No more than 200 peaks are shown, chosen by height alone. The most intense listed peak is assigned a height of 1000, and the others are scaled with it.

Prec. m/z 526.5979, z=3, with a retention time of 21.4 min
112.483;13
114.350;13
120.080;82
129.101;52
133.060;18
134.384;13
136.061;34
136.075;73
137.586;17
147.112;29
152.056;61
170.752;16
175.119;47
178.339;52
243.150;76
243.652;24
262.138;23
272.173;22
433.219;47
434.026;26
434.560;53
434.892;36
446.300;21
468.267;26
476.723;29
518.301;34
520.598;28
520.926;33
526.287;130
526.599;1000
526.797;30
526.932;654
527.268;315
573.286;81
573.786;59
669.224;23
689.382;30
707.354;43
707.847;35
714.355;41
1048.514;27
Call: FERPPSYSEGRPR
Confidence: 0.99
Modified residues: none | Formula: C69H104N22O21 | Precursor error: -1.8 ppm | Explained intensity: 79% | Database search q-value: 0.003 | Order not fixed by the main ion series: F1-E2, P5-S6, Y7-E9, G10-R11
Assigned peaks:
526.60  parent+++
526.93  parent+++ isotope
527.27  parent+++ 2nd isotope
120.08  imm(F)
573.29  y10++
243.15  y4++
136.08  imm(Y)
573.79  y10++ isotope
434.56  y11+++
433.22  b3
175.12  y1
714.36  b6
434.89  y11+++ isotope
520.93  parent-NH3+++
520.60  parent-H2O+++
1048.51  y9
468.27  y4-NH3
243.65  y4++ isotope
272.17  y2

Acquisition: This one is from Arabidopsis thaliana. Sample conditions: treatment: anti-FLAG immunoprecipitation. The digest was prepared with trypsin. The spectra come from Orbitrap Fusion Lumos, and fragmentation was by HCD.